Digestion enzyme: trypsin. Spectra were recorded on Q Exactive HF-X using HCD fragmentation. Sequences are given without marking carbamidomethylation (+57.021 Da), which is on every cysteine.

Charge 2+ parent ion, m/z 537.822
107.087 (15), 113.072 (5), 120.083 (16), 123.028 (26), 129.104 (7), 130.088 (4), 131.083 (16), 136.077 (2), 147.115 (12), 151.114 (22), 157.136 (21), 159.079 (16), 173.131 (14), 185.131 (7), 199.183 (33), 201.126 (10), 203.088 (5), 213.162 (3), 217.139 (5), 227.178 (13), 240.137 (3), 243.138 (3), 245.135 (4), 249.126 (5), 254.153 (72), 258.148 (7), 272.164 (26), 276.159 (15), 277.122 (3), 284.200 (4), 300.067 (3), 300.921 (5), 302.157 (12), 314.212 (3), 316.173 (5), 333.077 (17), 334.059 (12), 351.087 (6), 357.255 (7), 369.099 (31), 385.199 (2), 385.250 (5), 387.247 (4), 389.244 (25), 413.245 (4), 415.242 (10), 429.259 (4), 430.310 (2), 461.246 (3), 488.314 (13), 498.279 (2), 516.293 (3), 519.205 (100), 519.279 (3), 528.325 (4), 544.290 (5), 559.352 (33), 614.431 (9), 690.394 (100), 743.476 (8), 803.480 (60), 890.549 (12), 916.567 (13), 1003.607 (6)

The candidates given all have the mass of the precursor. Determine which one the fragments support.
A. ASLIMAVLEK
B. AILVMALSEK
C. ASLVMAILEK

Answer: A

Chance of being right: 99%
Assigned peaks: 147.115 is y1 | 276.159 is y2 | 389.244 is y3 | 488.314 is y4 | 559.352 is y5 | 690.394 is y6 | 803.480 is y7 | 916.567 is y8 | 1003.607 is y9 | 159.079 is b2 | 272.164 is b3 | 385.250 is b4 | 516.293 is b5 | 129.104 is y1-H2O | 130.088 is y1-NH3 | 258.148 is y2-H2O | 254.153 is b3-H2O | 498.279 is b5-H2O | 131.083 is a2 | 357.255 is a4 | 173.131 is internal-SL-CO | 199.183 is internal-LI-CO | 201.126 is internal-SL | 203.088 is internal-MA | 213.162 is internal-VL | 217.139 is internal-IM-CO | 227.178 is internal-LI | 243.138 is internal-LE | 245.135 is internal-IM | 284.200 is internal-AVL | 302.157 is internal-MAV | 314.212 is internal-SLI | 316.173 is internal-IMA | 413.245 is internal-AVLE | 415.242 is internal-IMAV | 429.259 is internal-LIMA
Looks chimeric with: ALFEAILVAK, charge 2, m/z 537.84; its peaks: 185.131 is b2 | 430.310 is y4 | 461.246 is b4 | 614.431 is y6 | 743.476 is y7 | 890.549 is y8